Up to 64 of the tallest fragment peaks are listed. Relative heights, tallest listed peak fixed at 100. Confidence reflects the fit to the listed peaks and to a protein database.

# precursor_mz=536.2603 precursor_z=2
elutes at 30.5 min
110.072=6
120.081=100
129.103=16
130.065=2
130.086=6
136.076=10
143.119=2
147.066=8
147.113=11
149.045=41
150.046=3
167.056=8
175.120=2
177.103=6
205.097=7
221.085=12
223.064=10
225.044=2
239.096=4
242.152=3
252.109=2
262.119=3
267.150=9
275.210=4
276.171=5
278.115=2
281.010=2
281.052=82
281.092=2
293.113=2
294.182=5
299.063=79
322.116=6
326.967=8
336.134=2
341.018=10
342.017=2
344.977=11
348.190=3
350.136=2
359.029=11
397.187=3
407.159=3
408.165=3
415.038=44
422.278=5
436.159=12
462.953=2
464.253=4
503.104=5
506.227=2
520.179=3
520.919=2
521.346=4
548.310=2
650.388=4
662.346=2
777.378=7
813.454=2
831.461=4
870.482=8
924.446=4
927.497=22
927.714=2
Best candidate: FFN[Deamidated]NSLNSK, 80%; or other, 20%
Observed mass: 1070.506 Da
Matched peaks: 120.081 (immonium F), 129.103 (y1-H2O), 130.086 (y1-NH3), 147.113 (y1), 267.150 (a2), 348.190 (y3), 548.310 (y5), 662.346 (y6), 777.378 (y7), 924.446 (y8)

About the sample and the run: The sample material stems from Saccharomyces cerevisiae. Conditions of this sample: material: mitochondria; genotype: wild type; method: Orbitrap Exploris 480, DDA positive mode. Protease for the digest: trypsin. Spectra were acquired by HCD fragmentation.